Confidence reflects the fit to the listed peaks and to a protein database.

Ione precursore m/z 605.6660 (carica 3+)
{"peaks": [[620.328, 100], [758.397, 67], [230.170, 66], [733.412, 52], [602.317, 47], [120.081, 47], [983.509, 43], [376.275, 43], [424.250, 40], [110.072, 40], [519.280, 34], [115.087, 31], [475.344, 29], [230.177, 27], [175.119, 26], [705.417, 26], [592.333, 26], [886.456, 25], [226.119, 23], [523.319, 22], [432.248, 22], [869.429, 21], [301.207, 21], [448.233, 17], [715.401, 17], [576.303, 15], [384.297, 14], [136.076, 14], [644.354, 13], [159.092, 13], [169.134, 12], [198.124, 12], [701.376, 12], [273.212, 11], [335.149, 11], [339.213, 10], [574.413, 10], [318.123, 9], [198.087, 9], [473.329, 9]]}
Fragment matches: {"175.12": "y1 +R", "335.15": "y2 +C(cam)", "448.23": "y3 +L", "644.35": "y5 +PV", "701.38": "y6 +G", "758.40": "y7 +G", "886.46": "y8 +Q", "983.51": "y9 +P", "301.21": "b1 +(tmt)-A", "432.25": "b2 +M", "519.28": "b3 +S", "620.33": "b4 +T", "733.41": "b5 +L", "318.12": "y2-NH3", "869.43": "y8-NH3", "602.32": "b4-H2O", "715.40": "b5-H2O", "273.21": "a1", "592.33": "a4", "705.42": "a5", "198.12": "int. PQ-CO", "226.12": "int. PQ", "230.17": "intact tag"}
Leading candidate: (tmt)-AMSTLVPQGGPVLC(cam)R
Confidence in the match: very strong, 99%
PTMs: a TMT 6/10/11-plex tag on the N-terminus and carbamidomethylation on C14
Calculated monoisotopic mass: 1813.9746 Da
Mass error: +0.9 ppm
Share of listed intensity explained: 65%
Backbone bonds with an ion: 13 of 14
From protein: Metastasis-associated protein MTA2 (MTA2, O94776)
Species: Homo sapiens
Neutral mass: 1813.976 Da
Stretches of unproven order: P11-V12

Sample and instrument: Organism: Homo sapiens. Sample details: run type: fraction series; material: cells; fraction: 7. Proteolysis: trypsin. The fragmentation method was HCD, and the measurements were made on Q Exactive HF.